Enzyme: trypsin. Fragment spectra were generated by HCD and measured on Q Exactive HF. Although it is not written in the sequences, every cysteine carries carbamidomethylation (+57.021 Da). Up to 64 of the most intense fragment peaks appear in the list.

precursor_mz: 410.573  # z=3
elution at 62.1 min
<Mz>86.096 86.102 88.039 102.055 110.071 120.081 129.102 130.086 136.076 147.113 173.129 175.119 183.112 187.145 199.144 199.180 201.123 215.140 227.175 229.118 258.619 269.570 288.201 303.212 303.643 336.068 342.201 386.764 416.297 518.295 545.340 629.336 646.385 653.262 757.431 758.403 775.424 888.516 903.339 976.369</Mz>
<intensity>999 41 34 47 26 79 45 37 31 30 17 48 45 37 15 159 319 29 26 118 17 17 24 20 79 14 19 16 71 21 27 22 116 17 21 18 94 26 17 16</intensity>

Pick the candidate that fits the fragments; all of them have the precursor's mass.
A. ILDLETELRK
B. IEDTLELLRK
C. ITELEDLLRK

A. Matched b and y ion counts: 9 for A, 3 for B and 4 for C.

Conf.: 99%
Fragment annotation: 86.096 [imm. L/I], 88.039 [imm. D], 102.055 [imm. E], 129.102 [y1-H2O+], 130.086 [y1-NH3+], 147.113 [y1+], 199.180 [a2+], 201.123 [LD-CO internal], 227.175 [b2+], 229.118 [LD internal], 303.212 [y2+], 342.201 [b3+], 416.297 [y3+], 545.340 [y4+], 646.385 [y5+], 757.431 [y6-H2O+], 758.403 [y6-NH3+], 775.424 [y6+], 888.516 [y7+]